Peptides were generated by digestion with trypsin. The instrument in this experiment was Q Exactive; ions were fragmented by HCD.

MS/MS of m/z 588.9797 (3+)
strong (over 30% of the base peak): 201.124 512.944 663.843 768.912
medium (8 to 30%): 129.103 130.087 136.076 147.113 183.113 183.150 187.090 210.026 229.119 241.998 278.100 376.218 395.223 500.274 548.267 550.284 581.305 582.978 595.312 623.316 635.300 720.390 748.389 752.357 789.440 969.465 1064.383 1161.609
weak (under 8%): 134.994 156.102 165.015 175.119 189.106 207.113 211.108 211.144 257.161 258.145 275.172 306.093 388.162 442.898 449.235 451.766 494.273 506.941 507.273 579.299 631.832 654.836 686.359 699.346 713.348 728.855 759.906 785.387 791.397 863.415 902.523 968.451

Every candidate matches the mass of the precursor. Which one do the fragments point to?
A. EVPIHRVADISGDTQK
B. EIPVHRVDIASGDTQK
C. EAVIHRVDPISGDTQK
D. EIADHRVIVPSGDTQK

Answer: A
The number of matched b and y ions is 14 for A, 7 for B, 6 for C and 5 for D.

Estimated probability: 99%
Matched peaks: 129.103 y1-H2O; 130.087 y1-NH3; 147.113 y1; 183.150 internal PI-CO; 201.124 a2; 211.108 b2-H2O; 211.144 internal PI; 229.119 b2; 257.161 y2-H2O; 258.145 y2-NH3; 275.172 y2; 376.218 y3; 451.766 b8^2; 500.274 b9-H2O^2; 512.944 y14^3; 548.267 y5; 582.978 p-H2O^3; 595.312 y11^2; 635.300 y6; 654.836 y12-H2O^2; 663.843 y12^2; 686.359 b13-H2O^2; 720.390 y13^2; 748.389 y7; 759.906 y14-H2O^2; 768.912 y14^2; 863.415 y8; 902.523 b8